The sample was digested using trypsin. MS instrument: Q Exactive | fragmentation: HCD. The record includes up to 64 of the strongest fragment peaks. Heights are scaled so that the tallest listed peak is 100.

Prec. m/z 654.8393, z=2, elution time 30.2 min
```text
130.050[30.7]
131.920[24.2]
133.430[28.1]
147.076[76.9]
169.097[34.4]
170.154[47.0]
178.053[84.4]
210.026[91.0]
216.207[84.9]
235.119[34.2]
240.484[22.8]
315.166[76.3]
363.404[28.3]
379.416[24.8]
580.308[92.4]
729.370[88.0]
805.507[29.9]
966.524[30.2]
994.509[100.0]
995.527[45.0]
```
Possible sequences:
1. PHAAPSPAPPAPAQ | high
Molecular formula: C59H89N17O17
Monoisotopic mass: 1307.6622 Da
Precursor error: +1.4 ppm
Cleavages seen: 4 of 13
Order not shown by the fragments: P1-H2, A3-A8, P9-A11, P12-A13
Annotation:
| m/z | ion |
|---|---|
| 130.050 | y1-NH3 |
| 147.076 | y1 |
| 169.097 | internal AP |
| 235.119 | b2 |
| 315.166 | y3 |
| 580.308 | y6 |
| 729.370 | b8 |
| 994.509 | b11 |